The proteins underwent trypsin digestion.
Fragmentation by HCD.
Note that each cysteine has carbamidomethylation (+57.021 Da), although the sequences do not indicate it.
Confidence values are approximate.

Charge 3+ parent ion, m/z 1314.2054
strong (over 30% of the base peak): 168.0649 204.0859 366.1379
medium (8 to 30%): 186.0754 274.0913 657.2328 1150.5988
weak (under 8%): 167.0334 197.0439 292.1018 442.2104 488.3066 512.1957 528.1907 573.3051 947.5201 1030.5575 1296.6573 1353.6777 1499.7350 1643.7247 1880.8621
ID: N[Glycan:HexNAc7Hex7Fuc1NeuAc1]MTLLVEK - probable, 90%
Mods: an N-glycan of composition HexNAc7Hex7Fuc1NeuAc1 on N1 | Elemental formula: C156H262N18O95S | Calculated monoisotopic mass: 3939.5945 Da | Precursor error: -0.0 ppm | Intensity explained: 98% | Bond coverage: 2 of 7 | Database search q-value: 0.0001 | Neutral mass: 3939.594 Da
What each peak is:
HexHexNAc oxonium: 366.14
HexNAc oxonium: 204.09
HexNAc-2H2O oxonium: 168.06
HexNAc-H2O oxonium: 186.08
HexHexNAcNeuAc oxonium: 657.23
NeuAc-H2O oxonium: 274.09
Y1: 1150.60
Y1+Fuc: 1296.66
Y0: 947.52
NeuAc oxonium: 292.10
Y2+Fuc: 1499.74
Hex2HexNAc oxonium: 528.19
Y2: 1353.68
HexHexNAcFuc oxonium: 512.20
b4-H2O: 442.21
y4: 488.31
b5: 573.31